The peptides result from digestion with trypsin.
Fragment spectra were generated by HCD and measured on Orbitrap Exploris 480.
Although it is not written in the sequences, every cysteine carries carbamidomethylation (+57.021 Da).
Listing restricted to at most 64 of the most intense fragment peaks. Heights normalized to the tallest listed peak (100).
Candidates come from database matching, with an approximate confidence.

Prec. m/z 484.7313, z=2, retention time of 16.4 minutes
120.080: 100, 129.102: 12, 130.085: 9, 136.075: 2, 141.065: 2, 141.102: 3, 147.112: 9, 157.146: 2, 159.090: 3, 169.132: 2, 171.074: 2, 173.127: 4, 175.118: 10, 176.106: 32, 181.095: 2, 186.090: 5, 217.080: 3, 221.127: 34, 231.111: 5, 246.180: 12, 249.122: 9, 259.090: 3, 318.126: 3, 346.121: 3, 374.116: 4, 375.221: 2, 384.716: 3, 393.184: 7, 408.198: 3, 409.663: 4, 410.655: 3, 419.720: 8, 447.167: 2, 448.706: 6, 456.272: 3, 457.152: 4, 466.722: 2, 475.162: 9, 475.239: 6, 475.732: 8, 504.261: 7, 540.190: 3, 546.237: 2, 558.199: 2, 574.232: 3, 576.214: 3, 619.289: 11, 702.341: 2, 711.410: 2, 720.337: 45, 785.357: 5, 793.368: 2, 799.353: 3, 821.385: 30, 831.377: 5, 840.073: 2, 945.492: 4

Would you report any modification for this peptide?
No.

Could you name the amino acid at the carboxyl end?
Lysine (K)

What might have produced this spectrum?
FTTDEEVK
How sure: 99%
Alternatives: none

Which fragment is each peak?
120.080 (immonium F); 129.102 (y1-H2O); 130.085 (y1-NH3); 147.112 (y1); 217.080 (int. TD); 221.127 (a2); 231.111 (b2-H2O); 246.180 (y2); 249.122 (b2); 259.090 (int. EE); 318.126 (int. TTD); 346.121 (int. TDE); 374.116 (int. DEE); 375.221 (y3); 447.167 (int. TTDE); 475.162 (int. TDEE); 504.261 (y4); 619.289 (y5); 720.337 (y6); 821.385 (y7)

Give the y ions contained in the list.
y1, y2, y3, y4, y5, y6 and y7.